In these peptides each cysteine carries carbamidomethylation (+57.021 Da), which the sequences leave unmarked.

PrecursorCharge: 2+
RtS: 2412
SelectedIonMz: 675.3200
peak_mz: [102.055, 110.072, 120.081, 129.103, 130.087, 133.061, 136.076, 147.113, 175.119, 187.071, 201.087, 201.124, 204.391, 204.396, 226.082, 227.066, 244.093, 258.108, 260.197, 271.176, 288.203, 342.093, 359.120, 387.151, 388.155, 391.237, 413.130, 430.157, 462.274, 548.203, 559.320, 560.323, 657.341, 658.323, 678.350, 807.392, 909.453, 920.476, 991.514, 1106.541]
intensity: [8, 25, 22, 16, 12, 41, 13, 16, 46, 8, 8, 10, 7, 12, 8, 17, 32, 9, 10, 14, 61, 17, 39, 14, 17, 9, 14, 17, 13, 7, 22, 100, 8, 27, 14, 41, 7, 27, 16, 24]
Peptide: DQDAIETDAMIK 0.99
Mods: none | Bonds covered: 9 of 11 | Source protein: Replication factor C subunit 1 (RFC1, P35251) | Protein positions: 1110-1121 | Measured neutral mass: 1348.625 Da | Residues the ladder does not order: D1-Q2, T7-D8
Peak annotations: immonium E 102.055; y1-H2O 129.103; y1-NH3 130.087; y1 147.113; b2-H2O 226.082; b2-NH3 227.066; b2 244.093; y2 260.197; b3-NH3 342.093; b3 359.120; y3 391.237; b4-NH3 413.130; b4 430.157; y4 462.274; y6 678.350; y7 807.392; y8 920.476; y9 991.514; y10 1106.541

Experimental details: The specimen is from Homo sapiens. Experimental condition: strain: HEK293; material: cells; method: SILAC labelling; fraction: 05. The digesting enzyme was trypsin. These are HCD spectra.